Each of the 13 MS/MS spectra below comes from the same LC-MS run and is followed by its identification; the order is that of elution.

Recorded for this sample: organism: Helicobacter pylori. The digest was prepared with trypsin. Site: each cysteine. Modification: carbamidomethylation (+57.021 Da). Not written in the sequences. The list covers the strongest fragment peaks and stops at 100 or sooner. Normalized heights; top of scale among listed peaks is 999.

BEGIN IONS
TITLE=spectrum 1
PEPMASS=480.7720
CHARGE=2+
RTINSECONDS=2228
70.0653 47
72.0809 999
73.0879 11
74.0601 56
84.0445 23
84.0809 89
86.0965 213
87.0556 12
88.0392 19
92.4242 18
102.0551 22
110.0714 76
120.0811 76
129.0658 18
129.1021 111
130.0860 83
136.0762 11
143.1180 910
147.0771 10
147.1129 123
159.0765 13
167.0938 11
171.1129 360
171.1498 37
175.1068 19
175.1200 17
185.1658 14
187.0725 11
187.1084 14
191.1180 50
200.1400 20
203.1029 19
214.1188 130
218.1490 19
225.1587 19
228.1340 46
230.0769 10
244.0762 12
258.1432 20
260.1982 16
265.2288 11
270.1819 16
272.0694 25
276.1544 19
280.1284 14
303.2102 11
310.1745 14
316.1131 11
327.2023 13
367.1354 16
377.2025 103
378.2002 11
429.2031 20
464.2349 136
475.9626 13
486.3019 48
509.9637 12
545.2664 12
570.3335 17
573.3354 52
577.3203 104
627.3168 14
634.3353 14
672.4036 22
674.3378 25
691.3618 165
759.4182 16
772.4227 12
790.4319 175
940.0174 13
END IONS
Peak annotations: 147.1129 y1, 276.1544 y2, 377.2025 y3, 464.2349 y4, 577.3203 y5, 691.3618 y6, 790.4319 y7, 171.1129 b2, 270.1819 b3, 129.1021 y1-H2O, 130.0860 y1-NH3, 258.1432 y2-H2O, 674.3378 y6-NH3, 772.4227 y7-H2O, 143.1180 a2, 200.1400 internal NI-CO, 214.1188 internal VN, 228.1340 internal NI, 327.2023 internal VNI, 72.0809 V immonium, 74.0601 T immonium, 84.0445 E-H2O immonium, 84.0809 K-NH3 immonium, 86.0965 L/I immonium, 87.0556 N immonium, 102.0551 E immonium
Peptide candidates:
- AVVNISTEK: 0.99
Mods: none
Calculated mass: 959.5288 Da
Matched intensity: 81%
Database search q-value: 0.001

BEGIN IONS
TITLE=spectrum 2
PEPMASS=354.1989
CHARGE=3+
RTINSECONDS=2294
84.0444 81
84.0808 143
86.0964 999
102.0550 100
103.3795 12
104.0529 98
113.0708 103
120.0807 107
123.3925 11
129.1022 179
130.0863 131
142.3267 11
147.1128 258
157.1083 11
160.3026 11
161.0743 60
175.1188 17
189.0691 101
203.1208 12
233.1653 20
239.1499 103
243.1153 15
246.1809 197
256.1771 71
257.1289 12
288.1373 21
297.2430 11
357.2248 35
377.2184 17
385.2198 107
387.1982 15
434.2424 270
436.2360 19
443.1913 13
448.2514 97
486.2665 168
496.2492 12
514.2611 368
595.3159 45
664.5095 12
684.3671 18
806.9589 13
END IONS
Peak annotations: 147.1128 y1, 246.1809 y2, 377.2184 y3, 434.2424 y4, 256.1771 b2, 385.2198 b3, 514.2611 b4, 684.3671 b6, 129.1022 y1-H2O, 130.0863 y1-NH3, 239.1499 b2-NH3, 120.0807 b2-NH3^2+, 496.2492 b4-H2O, 357.2248 a3, 486.2665 a4, 161.0743 internal GM-CO, 189.0691 internal GM, 288.1373 internal GMV, 84.0444 E-H2O immonium, 84.0808 K-NH3 immonium, 86.0964 L/I immonium, 102.0550 E immonium, 104.0529 M immonium
Peptide candidates:
- VREELGMVK: 0.99
Mods: none
Calculated mass: 1059.5747 Da
Matched intensity: 89%
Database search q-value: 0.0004
Source protein: LPP20 lipoprotein (lpp20, P0A0V0)
Residues: 166-174

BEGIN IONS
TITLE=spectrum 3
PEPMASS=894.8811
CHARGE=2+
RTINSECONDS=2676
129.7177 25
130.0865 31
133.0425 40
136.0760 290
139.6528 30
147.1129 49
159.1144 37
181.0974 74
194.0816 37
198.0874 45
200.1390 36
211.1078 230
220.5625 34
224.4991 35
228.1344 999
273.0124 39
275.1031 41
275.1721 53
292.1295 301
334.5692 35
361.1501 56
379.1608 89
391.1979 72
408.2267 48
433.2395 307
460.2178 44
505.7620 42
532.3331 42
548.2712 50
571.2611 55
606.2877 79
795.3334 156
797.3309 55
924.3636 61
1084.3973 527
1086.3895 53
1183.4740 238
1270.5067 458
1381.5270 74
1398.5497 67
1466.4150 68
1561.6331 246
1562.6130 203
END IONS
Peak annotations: 147.1129 y1, 275.1721 y3, 433.2395 y5, 548.2712 y6, 795.3334 y8, 924.3636 y9, 1084.3973 y10, 1183.4740 y11, 1270.5067 y12, 1398.5497 y13, 1561.6331 y14, 228.1344 b2, 391.1979 b3, 606.2877 b5, 130.0865 y1-NH3, 1381.5270 y13-NH3, 211.1078 b2-NH3, 200.1390 a2, 292.1295 internal QY, 361.1501 internal YQS-H2O, 379.1608 internal YQS, 133.0425 C(cam) immonium, 136.0760 Y immonium
Peptide candidates:
- VQYQSVCESCDGTGAK: 0.99
Mods: only the fixed ones
Calculated mass: 1787.7454 Da
Matched intensity: 81%
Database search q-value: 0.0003
Source protein: Chaperone protein DnaJ (dnaJ, O25890)
Residues: 137-152

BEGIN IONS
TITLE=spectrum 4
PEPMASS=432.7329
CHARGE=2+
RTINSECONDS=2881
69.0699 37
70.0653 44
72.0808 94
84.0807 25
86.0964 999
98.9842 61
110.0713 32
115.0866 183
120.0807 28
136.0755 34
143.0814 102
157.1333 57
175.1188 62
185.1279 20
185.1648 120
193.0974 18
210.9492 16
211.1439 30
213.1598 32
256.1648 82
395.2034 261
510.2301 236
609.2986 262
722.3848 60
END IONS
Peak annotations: 175.1188 y1, 395.2034 y3, 510.2301 y4, 609.2986 y5, 722.3848 y6, 143.0814 b2, 256.1648 b3, 115.0866 a2, 157.1333 internal AI-CO, 185.1279 internal AI, 185.1648 internal IV-CO, 213.1598 internal IV, 72.0808 V immonium, 86.0964 L/I immonium, 136.0755 Y immonium
Peptide candidates:
- AAIVDGYR: 0.99
Mods: none
Calculated mass: 863.4501 Da
Matched intensity: 90%
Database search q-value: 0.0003

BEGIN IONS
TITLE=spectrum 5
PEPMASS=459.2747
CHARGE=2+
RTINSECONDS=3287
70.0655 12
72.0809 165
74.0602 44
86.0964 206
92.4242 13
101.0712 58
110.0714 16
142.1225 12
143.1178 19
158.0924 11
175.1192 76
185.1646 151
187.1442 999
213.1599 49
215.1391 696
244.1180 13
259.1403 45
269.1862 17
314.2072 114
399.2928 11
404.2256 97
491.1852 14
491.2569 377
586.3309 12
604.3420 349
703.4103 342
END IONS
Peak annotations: 175.1192 y1, 404.2256 y4, 491.2569 y5, 604.3420 y6, 703.4103 y7, 215.1391 b2, 314.2072 b3, 158.0924 y1-NH3, 259.1403 y2-NH3, 586.3309 y6-H2O, 74.0602 a1, 187.1442 a2, 185.1646 internal LV-CO, 213.1599 internal LV, 72.0809 V immonium, 86.0964 L/I immonium
Peptide candidates:
- TLVISGATR: 0.99
Mods: none
Calculated mass: 916.5342 Da
Matched intensity: 95%
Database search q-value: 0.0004

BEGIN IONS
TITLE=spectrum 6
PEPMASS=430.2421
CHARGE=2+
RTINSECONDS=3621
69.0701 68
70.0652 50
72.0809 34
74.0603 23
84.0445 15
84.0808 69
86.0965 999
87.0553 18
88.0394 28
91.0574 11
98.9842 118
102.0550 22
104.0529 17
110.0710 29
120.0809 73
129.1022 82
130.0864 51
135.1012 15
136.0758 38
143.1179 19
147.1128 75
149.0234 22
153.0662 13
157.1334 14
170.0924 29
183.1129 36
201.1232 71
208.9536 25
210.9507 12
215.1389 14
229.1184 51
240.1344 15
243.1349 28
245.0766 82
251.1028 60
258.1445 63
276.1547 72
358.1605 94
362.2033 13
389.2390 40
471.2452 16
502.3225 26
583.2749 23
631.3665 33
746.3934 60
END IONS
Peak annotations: 147.1128 y1, 276.1547 y2, 389.2390 y3, 502.3225 y4, 631.3665 y5, 746.3934 y6, 229.1184 b2, 358.1605 b3, 471.2452 b4, 129.1022 y1-H2O, 130.0864 y1-NH3, 258.1445 y2-H2O, 201.1232 a2, 215.1389 internal EL-CO, 243.1349 internal EL, 245.0766 internal DE, 84.0445 E-H2O immonium, 84.0808 K-NH3 immonium, 86.0965 L/I immonium, 88.0394 D immonium, 102.0550 E immonium
Peptide candidates:
- IDELIEK: 0.99
Mods: none
Calculated mass: 858.4698 Da
Matched intensity: 72%
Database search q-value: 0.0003

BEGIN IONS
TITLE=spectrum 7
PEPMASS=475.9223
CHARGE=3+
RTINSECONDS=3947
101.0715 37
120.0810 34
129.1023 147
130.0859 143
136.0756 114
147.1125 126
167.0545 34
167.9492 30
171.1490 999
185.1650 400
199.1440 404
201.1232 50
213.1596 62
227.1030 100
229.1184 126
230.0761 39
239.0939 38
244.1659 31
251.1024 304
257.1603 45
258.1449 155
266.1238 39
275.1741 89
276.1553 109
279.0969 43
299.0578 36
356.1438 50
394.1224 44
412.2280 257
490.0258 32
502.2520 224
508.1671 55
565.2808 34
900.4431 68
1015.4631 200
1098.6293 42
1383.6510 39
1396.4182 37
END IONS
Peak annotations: 147.1125 y1, 275.1741 y2, 412.2280 y3, 900.4431 y7, 1015.4631 y8, 199.1440 b2, 129.1023 y1-H2O, 130.0859 y1-NH3, 257.1603 y2-H2O, 258.1449 y2-NH3, 171.1490 a2, 185.1650 internal VL-CO, 201.1232 internal LD-CO, 213.1596 internal VL, 229.1184 internal LD, 266.1238 internal HQ, 101.0715 Q immonium
Peptide candidates:
- VVVLDSCQIHQK: 0.99
Mods: only the fixed ones
Calculated mass: 1424.7446 Da
Matched intensity: 69%
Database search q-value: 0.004

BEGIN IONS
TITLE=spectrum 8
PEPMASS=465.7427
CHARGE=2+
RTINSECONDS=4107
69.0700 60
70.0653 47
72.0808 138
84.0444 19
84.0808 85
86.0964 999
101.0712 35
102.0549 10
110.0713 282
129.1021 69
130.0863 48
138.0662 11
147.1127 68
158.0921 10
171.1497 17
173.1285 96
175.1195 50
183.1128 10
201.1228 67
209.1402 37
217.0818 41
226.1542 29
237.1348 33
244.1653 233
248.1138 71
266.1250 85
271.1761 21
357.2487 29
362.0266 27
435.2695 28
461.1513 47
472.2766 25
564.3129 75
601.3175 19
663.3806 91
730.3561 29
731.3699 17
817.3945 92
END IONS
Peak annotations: 147.1127 y1, 244.1653 y2, 357.2487 y3, 472.2766 y4, 601.3175 y5, 730.3561 y6, 817.3945 y7, 201.1228 b2, 129.1021 y1-H2O, 130.0863 y1-NH3, 226.1542 y2-H2O, 183.1128 b2-H2O, 173.1285 a2, 217.0818 internal SE, 461.1513 internal SEED, 70.0653 P immonium, 84.0444 E-H2O immonium, 84.0808 K-NH3 immonium, 86.0964 L/I immonium, 102.0549 E immonium
Peptide candidates:
- ISEEDLPK: 0.99
Mods: none
Calculated mass: 929.4706 Da
Matched intensity: 65%
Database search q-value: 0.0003
Source protein: Threonine--tRNA ligase (thrS, P56071)
Residues: 91-98
Probably co-isolated: GAHVEFLR, 2+, precursor 464.75. Ions: 175.1195 y1, 266.1250 b3, 435.2695 y3, 564.3129 y4, 663.3806 y5

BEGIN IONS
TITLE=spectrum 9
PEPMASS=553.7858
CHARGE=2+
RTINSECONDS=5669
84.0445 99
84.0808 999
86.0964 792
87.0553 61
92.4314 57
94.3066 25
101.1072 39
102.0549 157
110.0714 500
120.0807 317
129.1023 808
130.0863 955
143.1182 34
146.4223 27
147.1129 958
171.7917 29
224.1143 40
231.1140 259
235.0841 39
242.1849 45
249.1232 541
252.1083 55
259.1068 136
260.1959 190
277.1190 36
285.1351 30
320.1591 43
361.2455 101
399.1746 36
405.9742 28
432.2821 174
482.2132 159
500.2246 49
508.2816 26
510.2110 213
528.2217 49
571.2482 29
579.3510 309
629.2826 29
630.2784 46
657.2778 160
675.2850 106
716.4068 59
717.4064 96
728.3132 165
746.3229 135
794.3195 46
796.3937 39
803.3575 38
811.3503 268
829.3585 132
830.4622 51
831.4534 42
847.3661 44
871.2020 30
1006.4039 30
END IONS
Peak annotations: 147.1129 y1, 260.1959 y2, 361.2455 y3, 432.2821 y4, 579.3510 y5, 716.4068 y6, 830.4622 y7, 277.1190 b2, 528.2217 b4, 675.2850 b5, 746.3229 b6, 847.3661 b7, 129.1023 y1-H2O, 130.0863 y1-NH3, 242.1849 y2-H2O, 259.1068 b2-H2O, 510.2110 b4-H2O, 657.2778 b5-H2O, 728.3132 b6-H2O, 829.3585 b7-H2O, 102.0549 a1, 249.1232 a2, 500.2246 a4, 224.1143 internal NH-CO, 252.1083 internal NH, 285.1351 internal HF, 320.1591 internal FAT, 399.1746 internal FNH, 84.0445 E-H2O immonium, 84.0808 K-NH3 immonium, 86.0964 L/I immonium, 87.0553 N immonium, 101.1072 K immonium, 110.0714 H immonium, 120.0807 F immonium
Peptide candidates:
- EFNHFATLK: 0.99
Mods: none
Calculated mass: 1105.5556 Da
Matched intensity: 86%
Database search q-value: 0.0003
Source protein: Large ribosomal subunit protein uL3 (rplC, P56031)
Residues: 65-73

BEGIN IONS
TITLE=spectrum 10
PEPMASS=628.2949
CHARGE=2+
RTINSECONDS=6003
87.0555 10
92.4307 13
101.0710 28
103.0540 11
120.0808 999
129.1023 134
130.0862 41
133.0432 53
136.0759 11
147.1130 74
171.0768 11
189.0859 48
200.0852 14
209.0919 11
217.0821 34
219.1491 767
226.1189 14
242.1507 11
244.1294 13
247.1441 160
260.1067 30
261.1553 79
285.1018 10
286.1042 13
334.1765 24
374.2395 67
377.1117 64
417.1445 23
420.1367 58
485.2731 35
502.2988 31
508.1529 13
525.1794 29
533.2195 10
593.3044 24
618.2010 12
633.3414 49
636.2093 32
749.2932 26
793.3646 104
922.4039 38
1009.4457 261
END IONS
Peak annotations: 147.1130 y1, 261.1553 y2, 374.2395 y3, 502.2988 y4, 633.3414 y5, 793.3646 y6, 922.4039 y7, 1009.4457 y8, 247.1441 b2, 334.1765 b3, 129.1023 y1-H2O, 130.0862 y1-NH3, 244.1294 y2-NH3, 485.2731 y4-NH3, 219.1491 a2, 189.0859 internal SE-CO, 217.0821 internal SE, 242.1507 internal QL, 260.1067 internal MQ, 377.1117 internal SEC, 420.1367 internal CMQ, 508.1529 internal SECM, 533.2195 internal CMQL, 87.0555 N immonium, 101.0710 Q immonium, 120.0808 F immonium, 133.0432 C(cam) immonium
Peptide candidates:
- FVSECMQLNK: 0.99
Mods: only the fixed ones
Calculated mass: 1254.5737 Da
Matched intensity: 93%
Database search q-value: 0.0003
Source protein: Phosphoglucosamine mutase (glmM, P25177)
Residues: 312-321

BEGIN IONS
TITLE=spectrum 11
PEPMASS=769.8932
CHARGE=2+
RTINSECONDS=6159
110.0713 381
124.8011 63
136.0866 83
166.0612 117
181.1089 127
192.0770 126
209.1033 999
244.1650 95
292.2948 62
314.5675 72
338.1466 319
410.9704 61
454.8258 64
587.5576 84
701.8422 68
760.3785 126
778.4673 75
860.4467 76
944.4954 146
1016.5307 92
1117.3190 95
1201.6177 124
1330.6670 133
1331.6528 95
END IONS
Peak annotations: 760.3785 y6, 944.4954 y8, 1201.6177 y11, 1330.6670 y12, 209.1033 b2, 338.1466 b3, 181.1089 a2, 110.0713 H immonium
Peptide candidates:
- AHEGSIALLENQEK: 0.90
Mods: none
Calculated mass: 1537.7736 Da
Matched intensity: 64%
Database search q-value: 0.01
Source protein: Sensor histidine kinase FlgS (flgS, O25026)
Residues: 358-371

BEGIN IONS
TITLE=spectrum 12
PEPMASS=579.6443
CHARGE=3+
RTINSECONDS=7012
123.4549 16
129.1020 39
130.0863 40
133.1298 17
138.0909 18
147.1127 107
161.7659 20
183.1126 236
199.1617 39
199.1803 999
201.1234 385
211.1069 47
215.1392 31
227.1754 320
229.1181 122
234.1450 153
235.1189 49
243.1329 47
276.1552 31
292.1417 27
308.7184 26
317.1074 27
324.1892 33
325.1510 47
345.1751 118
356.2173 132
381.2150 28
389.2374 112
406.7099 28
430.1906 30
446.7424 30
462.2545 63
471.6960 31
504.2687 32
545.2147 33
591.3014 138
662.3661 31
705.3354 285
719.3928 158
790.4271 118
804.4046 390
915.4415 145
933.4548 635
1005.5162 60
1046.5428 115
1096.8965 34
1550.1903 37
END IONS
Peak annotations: 147.1127 y1, 234.1450 y2, 462.2545 y4, 662.3661 y6, 719.3928 y7, 790.4271 y8, 1005.5162 y10, 229.1181 b2, 129.1020 y1-H2O, 130.0863 y1-NH3, 345.1751 y3-H2O, 211.1069 b2-H2O, 324.1892 b3-H2O, 381.2150 b4-H2O, 201.1234 a2, 292.1417 internal GPH
Peptide candidates:
- EVLGPHVSQAGSLVESK: 0.99
Mods: none
Calculated mass: 1735.9105 Da
Matched intensity: 27%
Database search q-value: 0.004
Source protein: Alanine--tRNA ligase (alaS, A0ABD7CDA2)
Residues: 566-582

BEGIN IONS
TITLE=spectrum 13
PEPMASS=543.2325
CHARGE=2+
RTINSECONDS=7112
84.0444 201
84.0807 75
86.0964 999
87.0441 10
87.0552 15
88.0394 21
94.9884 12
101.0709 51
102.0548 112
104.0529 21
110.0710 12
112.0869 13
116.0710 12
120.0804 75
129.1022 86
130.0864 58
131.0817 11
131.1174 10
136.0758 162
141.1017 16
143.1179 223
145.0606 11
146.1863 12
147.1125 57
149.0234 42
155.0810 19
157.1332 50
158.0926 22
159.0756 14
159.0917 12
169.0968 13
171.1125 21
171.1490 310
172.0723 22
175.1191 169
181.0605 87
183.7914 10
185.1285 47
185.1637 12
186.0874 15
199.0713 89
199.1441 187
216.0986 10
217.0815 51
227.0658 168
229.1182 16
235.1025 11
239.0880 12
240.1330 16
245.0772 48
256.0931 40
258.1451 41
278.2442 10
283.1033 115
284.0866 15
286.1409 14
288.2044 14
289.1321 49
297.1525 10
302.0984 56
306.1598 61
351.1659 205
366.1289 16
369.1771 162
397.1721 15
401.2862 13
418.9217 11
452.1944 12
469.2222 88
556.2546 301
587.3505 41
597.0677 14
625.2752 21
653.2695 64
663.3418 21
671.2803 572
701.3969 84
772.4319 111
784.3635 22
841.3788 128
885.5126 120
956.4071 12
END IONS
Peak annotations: 175.1191 y1, 306.1598 y2, 469.2222 y3, 556.2546 y4, 671.2803 y5, 784.3635 y6, 841.3788 y7, 956.4071 y8, 245.0772 b2, 302.0984 b3, 158.0926 y1-NH3, 289.1321 y2-NH3, 452.1944 y3-NH3, 653.2695 y5-H2O, 227.0658 b2-H2O, 284.0866 b3-H2O, 397.1721 b4-H2O, 102.0548 a1, 217.0815 a2, 143.1179 internal GI-CO, 171.1125 internal GI, 229.1182 internal ID, 286.1409 internal DGI, 366.1289 internal DSY, 84.0444 E-H2O immonium, 86.0964 L/I immonium, 88.0394 D immonium, 104.0529 M immonium, 112.0869 R-NH3 immonium, 136.0758 Y immonium
Peptide candidates:
- EDGIDSYMR: 0.99
Mods: none
Calculated mass: 1084.4495 Da
Matched intensity: 59%
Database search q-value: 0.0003
Probably co-isolated: VVLANGEIIR, 2+, precursor 542.33. Ions: 199.1441 b2, 288.2044 y2, 401.2862 y3, 587.3505 y5, 701.3969 y6, 772.4319 y7, 885.5126 y8